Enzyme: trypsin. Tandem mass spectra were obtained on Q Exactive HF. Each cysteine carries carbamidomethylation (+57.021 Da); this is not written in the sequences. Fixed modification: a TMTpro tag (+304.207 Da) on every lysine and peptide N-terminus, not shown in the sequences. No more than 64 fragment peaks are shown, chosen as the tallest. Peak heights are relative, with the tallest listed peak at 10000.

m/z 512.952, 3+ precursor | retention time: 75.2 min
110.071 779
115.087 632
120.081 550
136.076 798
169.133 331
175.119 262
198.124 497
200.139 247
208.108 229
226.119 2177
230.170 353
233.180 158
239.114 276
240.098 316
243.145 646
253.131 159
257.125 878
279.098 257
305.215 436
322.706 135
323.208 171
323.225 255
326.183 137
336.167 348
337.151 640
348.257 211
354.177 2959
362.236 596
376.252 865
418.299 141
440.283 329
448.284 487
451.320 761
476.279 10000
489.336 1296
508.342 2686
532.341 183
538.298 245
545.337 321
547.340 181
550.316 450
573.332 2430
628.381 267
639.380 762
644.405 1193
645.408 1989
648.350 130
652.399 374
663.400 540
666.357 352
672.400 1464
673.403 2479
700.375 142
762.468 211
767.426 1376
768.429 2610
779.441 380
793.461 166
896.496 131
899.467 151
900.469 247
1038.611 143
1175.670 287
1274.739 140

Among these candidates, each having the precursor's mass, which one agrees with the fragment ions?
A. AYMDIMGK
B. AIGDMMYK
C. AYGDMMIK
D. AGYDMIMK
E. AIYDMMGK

E
b and y ions matched: 4 for A, 3 for B, 2 for C, 2 for D and 7 for E.

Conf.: almost certain, 99%
Peak labels: y2 = 508.342; b4 = 767.426; b2 = 489.336; b1 = 376.252; immonium Y = 136.076; y3 = 639.380; y1 = 451.320; tag ion = 305.215; b3 = 652.399; a1 = 348.257